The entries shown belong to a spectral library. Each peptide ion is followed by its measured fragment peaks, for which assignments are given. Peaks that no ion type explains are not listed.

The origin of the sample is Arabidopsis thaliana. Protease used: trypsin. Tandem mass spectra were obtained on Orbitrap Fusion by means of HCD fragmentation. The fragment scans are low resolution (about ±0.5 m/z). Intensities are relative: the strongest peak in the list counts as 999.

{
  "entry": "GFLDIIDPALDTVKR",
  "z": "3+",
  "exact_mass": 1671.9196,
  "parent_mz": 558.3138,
  "x": [450.3, 899.5, 900.5, 205.1, 1014.5, 564.4, 1015.5, 507.7, 678.8, 731.3, 618.3, 384.2, 503.2, 441.2, 735.0, 433.3, 802.4, 756.5, 303.2],
  "intensity": [999, 810, 501, 450, 437, 374, 350, 325, 321, 277, 211, 136, 109, 98, 80, 76, 73, 71, 65],
  "assignment": ["y8++", "y8", "y8 M+1", "b2", "y9", "y10++", "y9 M+1", "y9++", "y12++", "y6", "y5", "y3-H2O", "y4", "y8-H2O++", "y13++", "b4", "y7", "b7-H2O", "y2"]
}
Confidence in the match: very strong, 99%